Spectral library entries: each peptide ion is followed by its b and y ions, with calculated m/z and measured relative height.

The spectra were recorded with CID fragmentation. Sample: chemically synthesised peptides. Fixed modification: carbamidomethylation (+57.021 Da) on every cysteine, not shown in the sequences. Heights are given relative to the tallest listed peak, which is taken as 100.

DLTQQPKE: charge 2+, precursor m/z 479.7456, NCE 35
148.06, 4 = y1; 229.12, 28 = b2; 276.16, 4 = y2; 330.17, 15 = b3; 365.69, 22 = y6++; 373.21, 59 = y3
406.22, 4 = b7++; 422.23, 4 = y7++; 458.22, 11 = b4; 501.27, 24 = y4; 586.28, 37 = b5; 629.33, 30 = y5
683.34, 2 = b6; 730.37, 100 = y6; 811.43, 13 = b7

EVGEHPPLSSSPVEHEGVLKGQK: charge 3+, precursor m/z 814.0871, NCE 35
325.15, 2 = b6++; 332.19, 5 = y3; 373.68, 2 = b7++; 430.22, 1 = b8++; 460.29, 2 = y4; 473.74, 2 = b9++
498.29, 8 = y9++; 517.25, 1 = b10++; 552.24, 16 = b5; 562.81, 2 = y10++; 573.37, 4 = y5; 609.29, 5 = b12++
612.34, 1 = y11++; 649.29, 2 = b6; 658.83, 3 = b13++; 660.87, 6 = y12++; 672.44, 4 = y6; 704.38, 4 = y13++
723.35, 6 = b14++; 729.46, 21 = y7; 746.35, 3 = b7; 747.90, 5 = y14++; 791.88, 14 = b15++; 847.96, 12 = y16++
856.40, 6 = b16++; 858.50, 9 = y8; 859.43, 4 = b8; 884.91, 2 = b17++; 896.48, 10 = y17++; 934.44, 4 = b18++
945.01, 100 = y18++; 946.46, 28 = b9; 990.99, 3 = b19++; 995.56, 6 = y9; 1013.54, 4 = y19++; 1055.03, 8 = b20++
1078.06, 2 = y20++; 1083.54, 1 = b21++; 1106.57, 10 = y21++; 1120.53, 3 = b11; 1124.61, 5 = y10; 1147.57, 4 = b22++
1156.11, 2 = y22++; 1316.65, 2 = b13; 1320.73, 3 = y12; 1445.69, 3 = b14

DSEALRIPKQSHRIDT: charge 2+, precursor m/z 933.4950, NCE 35
672.33, 4 = b6; 759.91, 4 = b13++; 767.94, 10 = y13++; 785.42, 2 = b7; 816.45, 25 = b14++; 832.47, 1 = y14++
856.43, 2 = y7; 873.97, 100 = b15++; 875.98, 49 = y15++; 1010.56, 1 = b9; 1081.57, 5 = y9; 1194.66, 3 = y10

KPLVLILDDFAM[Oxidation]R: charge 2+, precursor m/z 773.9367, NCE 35
226.15, 4 = b2; 322.15, 11 = y2; 339.24, 8 = b3; 393.19, 5 = y3; 438.31, 30 = b4; 442.20, 1 = y7++
504.31, 8 = b9++; 540.26, 58 = y4; 551.39, 41 = b5; 555.29, 3 = y9++; 604.82, 4 = y10++; 613.36, 1 = b11++
655.29, 57 = y5; 661.36, 5 = y11++; 664.48, 64 = b6; 686.88, 4 = b12++; 709.89, 41 = y12++; 777.56, 4 = b7
883.40, 100 = y7; 892.59, 45 = b8; 996.48, 77 = y8; 1007.61, 49 = b9; 1109.57, 72 = y9; 1154.68, 5 = b10
1208.63, 38 = y10; 1225.72, 4 = b11; 1321.72, 30 = y11; 1372.75, 5 = b12; 1418.77, 15 = y12

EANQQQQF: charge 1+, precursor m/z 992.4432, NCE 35
422.20, 22 = y3; 443.19, 6 = b4; 550.26, 18 = y4; 571.25, 25 = b5; 678.32, 17 = y5; 699.31, 56 = b6
792.36, 97 = y6; 827.36, 100 = b7

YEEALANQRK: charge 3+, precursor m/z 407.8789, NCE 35
147.11, 1 = y1; 293.11, 15 = b2; 308.68, 1 = y5++; 365.22, 3 = y6++; 400.74, 10 = y7++; 465.26, 100 = y8++
529.78, 28 = y9++